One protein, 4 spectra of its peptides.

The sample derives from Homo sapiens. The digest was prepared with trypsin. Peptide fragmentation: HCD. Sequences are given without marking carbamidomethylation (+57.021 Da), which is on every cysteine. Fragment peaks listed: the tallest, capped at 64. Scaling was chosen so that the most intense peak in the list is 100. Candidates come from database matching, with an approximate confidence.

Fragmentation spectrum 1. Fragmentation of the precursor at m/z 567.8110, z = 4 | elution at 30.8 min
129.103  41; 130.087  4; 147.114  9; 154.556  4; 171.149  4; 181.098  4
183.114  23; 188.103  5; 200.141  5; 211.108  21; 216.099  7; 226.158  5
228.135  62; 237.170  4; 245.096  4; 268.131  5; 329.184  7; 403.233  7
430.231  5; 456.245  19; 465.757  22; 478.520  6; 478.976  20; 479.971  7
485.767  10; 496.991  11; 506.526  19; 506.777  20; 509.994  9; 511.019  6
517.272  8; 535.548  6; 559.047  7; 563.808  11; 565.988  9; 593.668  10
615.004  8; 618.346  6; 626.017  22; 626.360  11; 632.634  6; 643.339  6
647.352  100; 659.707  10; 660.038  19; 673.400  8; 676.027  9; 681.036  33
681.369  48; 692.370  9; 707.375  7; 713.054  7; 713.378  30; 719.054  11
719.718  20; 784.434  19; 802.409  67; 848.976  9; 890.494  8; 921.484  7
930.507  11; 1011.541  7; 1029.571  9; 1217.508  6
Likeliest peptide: LNTPM(ox)GPGRTVVVKGEVNANAK (very high)
Peak labels: 129.10 [y1-H2O], 130.09 [y1-NH3], 147.11 [y1], 188.10 [internal-NT-CO], 200.14 [a2], 211.11 [b2-NH3], 216.10 [internal-NT], 228.14 [b2], 245.10 [internal-PM(ox)], 329.18 [b3], 403.23 [y4], 465.76 [y9(2+)], 485.77 [y19(4+)], 506.78 [y10-NH3(2+)], 517.27 [y5], 565.99 [y17(3+)], 615.00 [y18(3+)], 647.35 [y19(3+)], 681.04 [y20(3+)], 681.37 [y20(3+)+i], 719.05 [y21(3+)], 802.41 [y8], 930.51 [y9], 1029.57 [y10]

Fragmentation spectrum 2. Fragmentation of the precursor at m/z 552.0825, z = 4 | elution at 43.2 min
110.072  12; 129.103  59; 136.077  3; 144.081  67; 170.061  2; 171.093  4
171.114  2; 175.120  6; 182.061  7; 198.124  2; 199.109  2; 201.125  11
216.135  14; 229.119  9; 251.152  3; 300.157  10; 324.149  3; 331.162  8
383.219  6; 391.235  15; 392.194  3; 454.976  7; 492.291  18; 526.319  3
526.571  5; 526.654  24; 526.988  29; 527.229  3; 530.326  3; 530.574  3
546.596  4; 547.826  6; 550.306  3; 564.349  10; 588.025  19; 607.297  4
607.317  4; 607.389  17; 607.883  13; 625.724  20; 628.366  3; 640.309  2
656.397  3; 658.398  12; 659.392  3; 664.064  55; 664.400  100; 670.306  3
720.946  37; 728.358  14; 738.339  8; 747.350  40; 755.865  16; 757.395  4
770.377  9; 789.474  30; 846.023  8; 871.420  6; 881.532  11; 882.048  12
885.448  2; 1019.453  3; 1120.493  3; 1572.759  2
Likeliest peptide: SKDIALHLNPRLNIKAFVR (very high)
Peak labels: 110.07 [imm(H)], 175.12 [y1], 198.12 [b2-H2O], 199.11 [b2-NH3], 201.13 [internal-DI-CO], 216.14 [b2], 229.12 [internal-DI], 251.15 [internal-LH], 300.16 [internal-DIA], 331.16 [b3], 383.22 [b7(2+)], 492.29 [y4], 526.65 [y13(3+)], 526.99 [y13(3+)+i], 530.33 [y18(4+)], 530.57 [y18(4+)+i], 547.83 [prec-NH3(4+)], 564.35 [y14(3+)], 588.03 [y15(3+)], 607.39 [y10(2+)], 625.72 [y16(3+)], 628.37 [b6], 664.06 [y17(3+)], 664.40 [y11(2+)], 720.95 [y12(2+)], 789.47 [y13(2+)], 846.02 [y14(2+)], 881.53 [y15(2+)]

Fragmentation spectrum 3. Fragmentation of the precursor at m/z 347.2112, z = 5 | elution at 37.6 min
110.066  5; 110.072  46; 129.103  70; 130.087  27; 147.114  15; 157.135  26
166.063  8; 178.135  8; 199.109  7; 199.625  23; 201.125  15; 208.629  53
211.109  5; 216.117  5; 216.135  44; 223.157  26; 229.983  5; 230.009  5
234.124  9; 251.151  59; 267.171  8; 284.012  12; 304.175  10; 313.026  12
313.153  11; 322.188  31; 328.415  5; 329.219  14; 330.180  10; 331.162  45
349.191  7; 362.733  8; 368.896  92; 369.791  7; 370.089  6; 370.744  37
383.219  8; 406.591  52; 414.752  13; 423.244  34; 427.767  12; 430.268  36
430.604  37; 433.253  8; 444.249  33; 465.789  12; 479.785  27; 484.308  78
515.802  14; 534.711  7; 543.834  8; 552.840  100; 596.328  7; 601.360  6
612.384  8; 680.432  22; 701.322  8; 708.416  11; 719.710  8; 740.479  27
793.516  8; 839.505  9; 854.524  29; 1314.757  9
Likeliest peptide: SKDIALHLNPRLNIK (very high)
Peak labels: 110.07 [imm(H)], 129.10 [y1-H2O], 130.09 [y1-NH3], 147.11 [y1], 199.11 [b2-NH3], 216.14 [b2], 223.16 [internal-LH-CO], 251.15 [internal-LH], 313.15 [b3-H2O], 322.19 [internal-ALH], 331.16 [b3], 368.90 [y9(3+)], 370.74 [y6(2+)], 383.22 [b7(2+)], 406.59 [y10(3+)], 427.77 [y7(2+)], 430.27 [y11(3+)], 430.60 [y11(3+)+i], 444.25 [b4], 484.31 [y8(2+)], 552.84 [y9(2+)], 740.48 [y6], 854.52 [y7]

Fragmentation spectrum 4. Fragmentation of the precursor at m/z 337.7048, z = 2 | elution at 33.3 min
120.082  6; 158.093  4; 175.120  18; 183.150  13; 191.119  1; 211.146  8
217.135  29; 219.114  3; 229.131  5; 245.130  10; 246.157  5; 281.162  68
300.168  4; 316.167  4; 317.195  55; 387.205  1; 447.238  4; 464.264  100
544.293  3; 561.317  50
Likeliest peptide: LPFAAR (very high)
Peak labels: 120.08 [imm(F)], 158.09 [y1-NH3], 175.12 [y1], 183.15 [a2], 191.12 [internal-FA-CO], 211.15 [b2], 217.14 [internal-PF-CO], 219.11 [internal-FA], 229.13 [y2-NH3], 245.13 [internal-PF], 246.16 [y2], 281.16 [y5(2+)], 300.17 [y3-NH3], 316.17 [internal-PFA], 317.20 [y3], 387.21 [internal-PFAA], 447.24 [y4-NH3], 464.26 [y4], 544.29 [y5-NH3], 561.32 [y5]

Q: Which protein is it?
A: Galectin-8 (LGALS8, O00214).

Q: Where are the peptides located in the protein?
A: LPFAAR (185-190), LNTPMGPGRTVVVKGEVNANAK (191-212), SKDIALHLNPRLNIK (223-237), SKDIALHLNPRLNIKAFVR (223-241).

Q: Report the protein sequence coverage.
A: Of 317 residues, they cover 47 (15%).